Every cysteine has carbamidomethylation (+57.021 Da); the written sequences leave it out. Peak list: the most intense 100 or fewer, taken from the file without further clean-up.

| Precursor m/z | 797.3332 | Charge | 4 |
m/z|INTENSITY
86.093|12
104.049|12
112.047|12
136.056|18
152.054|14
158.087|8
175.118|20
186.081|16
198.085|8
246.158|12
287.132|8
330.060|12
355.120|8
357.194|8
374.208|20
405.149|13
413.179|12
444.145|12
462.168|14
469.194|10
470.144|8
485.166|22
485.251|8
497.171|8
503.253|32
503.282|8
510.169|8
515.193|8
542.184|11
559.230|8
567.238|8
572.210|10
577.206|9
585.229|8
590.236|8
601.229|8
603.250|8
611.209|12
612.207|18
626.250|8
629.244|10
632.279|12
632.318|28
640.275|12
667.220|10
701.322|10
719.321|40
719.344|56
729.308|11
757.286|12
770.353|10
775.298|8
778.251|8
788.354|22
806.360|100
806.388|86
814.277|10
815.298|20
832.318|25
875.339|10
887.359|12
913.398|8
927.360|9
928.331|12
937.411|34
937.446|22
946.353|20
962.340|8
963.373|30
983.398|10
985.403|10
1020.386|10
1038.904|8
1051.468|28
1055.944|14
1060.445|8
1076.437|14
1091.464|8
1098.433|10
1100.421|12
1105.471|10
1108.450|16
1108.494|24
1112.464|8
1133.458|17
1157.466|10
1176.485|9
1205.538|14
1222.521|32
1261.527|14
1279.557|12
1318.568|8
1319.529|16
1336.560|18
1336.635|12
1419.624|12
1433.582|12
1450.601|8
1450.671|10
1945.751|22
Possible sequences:
1) NASNDGSEGMLGAGTGMDANGGNGNMSSEEQAR | confident
Calculated mass: 3185.2680 Da
Error: +11.2 ppm
Annotation: 806.360 (y7+); 719.321 (y6+); 937.411 (y8+); 503.253 (y4+); 1222.521 (y11+); 963.373 (y19++); 1051.468 (y9+); 832.318 (b9+); 788.354 (y7-H2O+); 485.166 (b5-NH3+); 815.298 (b9-NH3+); 175.118 (y1+); 374.208 (y3+); 1336.560 (y13+); 1133.458 (b12+); 1319.529 (y13-NH3+); 1108.450 (y10+); 1261.527 (b14+); 1055.944 (y22++); 1076.437 (b11+); 405.149 (int SEGM); 246.158 (y2+); 640.275 (y12++); 1279.557 (y12+); 1433.582 (y14-NH3+); 757.286 (b8-H2O+); 542.184 (b6-NH3+); 875.339 (y17-H2O++); 983.398 (y20-NH3++); 701.322 (y6-H2O+); 1105.471 (a12+); 485.251 (y4-H2O+); 775.298 (b8+); 1091.464 (y10-NH3+); 1318.568 (y13-H2O+); 1450.601 (y14+); 1112.464 (y23++); 357.194 (y3-NH3+); 603.250 (y11-NH3++)

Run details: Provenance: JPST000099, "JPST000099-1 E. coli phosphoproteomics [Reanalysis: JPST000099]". The sample was taken from Escherichia coli. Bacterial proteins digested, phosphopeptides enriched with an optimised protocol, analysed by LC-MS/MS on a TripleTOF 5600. Conditions of this sample: extract: phosphopeptide enrichment. Proteins were cut into peptides with trypsin. Spectra were acquired on TripleTOF 5600.